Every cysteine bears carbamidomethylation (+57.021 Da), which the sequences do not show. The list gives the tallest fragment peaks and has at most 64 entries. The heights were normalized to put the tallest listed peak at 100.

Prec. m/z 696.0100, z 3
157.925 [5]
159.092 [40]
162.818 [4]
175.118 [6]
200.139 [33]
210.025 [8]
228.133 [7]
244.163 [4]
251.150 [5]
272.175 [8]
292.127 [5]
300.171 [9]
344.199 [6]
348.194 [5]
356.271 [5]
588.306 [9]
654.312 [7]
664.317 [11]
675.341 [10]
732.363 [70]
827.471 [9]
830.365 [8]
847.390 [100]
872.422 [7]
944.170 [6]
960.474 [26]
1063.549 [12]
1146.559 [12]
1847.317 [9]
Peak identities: 159.092 [imm(W)], 175.118 [y1+], 200.139 [internal-NI-CO], 228.133 [internal-NI], 272.175 [internal-IW-CO], 292.127 [internal-YQ], 300.171 [internal-IW], 348.194 [internal-ALY], 588.306 [y5+], 664.317 [b6+], 675.341 [y6+], 732.363 [y7+], 830.365 [y8-NH3+], 847.390 [y8+], 960.474 [y9+], 1146.559 [y10+]
Peptide matches:
1. GMYQALYIWIDGSGENIR - 90%
Mods: none
Calculated monoisotopic mass: 2084.9990 Da
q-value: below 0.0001
Observed mass: 2085.008 Da
Order taken from the database: G1-L6, Y7-I8, G14-I17

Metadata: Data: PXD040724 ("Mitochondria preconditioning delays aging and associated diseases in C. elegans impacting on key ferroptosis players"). Taxonomy: Caenorhabditis elegans. Sample details: material: whole worms; extract: tryptic digest of worm lysate. Proteolysis: trypsin. Instrument of acquisition: Q Exactive.